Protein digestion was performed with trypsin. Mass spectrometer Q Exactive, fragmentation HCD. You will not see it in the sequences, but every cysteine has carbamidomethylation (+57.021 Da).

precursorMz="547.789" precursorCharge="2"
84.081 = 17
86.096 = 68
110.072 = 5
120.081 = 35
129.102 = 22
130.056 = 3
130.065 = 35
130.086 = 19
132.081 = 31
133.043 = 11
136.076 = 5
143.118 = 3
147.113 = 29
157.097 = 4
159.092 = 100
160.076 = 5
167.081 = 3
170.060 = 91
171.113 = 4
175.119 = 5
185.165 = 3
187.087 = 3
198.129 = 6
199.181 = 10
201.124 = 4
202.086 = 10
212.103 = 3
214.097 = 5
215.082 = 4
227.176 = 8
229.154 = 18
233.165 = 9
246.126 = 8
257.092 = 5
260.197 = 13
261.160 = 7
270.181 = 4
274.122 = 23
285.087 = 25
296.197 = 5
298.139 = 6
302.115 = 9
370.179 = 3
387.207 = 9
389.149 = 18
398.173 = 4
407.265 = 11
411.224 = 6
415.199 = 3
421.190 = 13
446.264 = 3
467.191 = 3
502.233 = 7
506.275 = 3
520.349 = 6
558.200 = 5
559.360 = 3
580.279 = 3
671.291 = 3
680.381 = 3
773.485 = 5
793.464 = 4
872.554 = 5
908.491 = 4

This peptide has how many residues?
Residues: 8.

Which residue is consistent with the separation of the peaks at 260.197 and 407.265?
Delta = 147.068; match: phenylalanine (F) (residue mass 147.068).

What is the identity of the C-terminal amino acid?
Lysine, K.

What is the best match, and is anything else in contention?
WDLCLFIK
Estimated probability: 0.99

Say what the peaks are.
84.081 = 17 [imm. K-NH3]
86.096 = 68 [imm. L/I]
110.072 = 5 [?]
120.081 = 35 [imm. F]
129.102 = 22 [y1-H2O]
130.056 = 3 [?]
130.065 = 35 [?]
130.086 = 19 [y1-NH3]
132.081 = 31 [?]
133.043 = 11 [imm. C(cam)]
136.076 = 5 [?]
143.118 = 3 [?]
147.113 = 29 [y1]
157.097 = 4 [?]
159.092 = 100 [imm. W]
160.076 = 5 [?]
167.081 = 3 [?]
170.060 = 91 [?]
171.113 = 4 [?]
175.119 = 5 [?]
185.165 = 3 [?]
187.087 = 3 [?]
198.129 = 6 [?]
199.181 = 10 [?]
201.124 = 4 [?]
202.086 = 10 [?]
212.103 = 3 [?]
214.097 = 5 [?]
215.082 = 4 [?]
227.176 = 8 [?]
229.154 = 18 [?]
233.165 = 9 [LF-CO internal]
246.126 = 8 [?]
257.092 = 5 [?]
260.197 = 13 [y2]
261.160 = 7 [LF internal]
270.181 = 4 [?]
274.122 = 23 [a2]
285.087 = 25 [?]
296.197 = 5 [?]
298.139 = 6 [?]
302.115 = 9 [b2]
370.179 = 3 [?]
387.207 = 9 [a3]
389.149 = 18 [DLC internal]
398.173 = 4 [?]
407.265 = 11 [y3]
411.224 = 6 [?]
415.199 = 3 [b3]
421.190 = 13 [CLF internal]
446.264 = 3 [?]
467.191 = 3 [?]
502.233 = 7 [DLCL internal]
506.275 = 3 [?]
520.349 = 6 [y4]
558.200 = 5 [?]
559.360 = 3 [?]
580.279 = 3 [?]
671.291 = 3 [?]
680.381 = 3 [y5]
773.485 = 5 [?]
793.464 = 4 [y6]
872.554 = 5 [?]
908.491 = 4 [y7]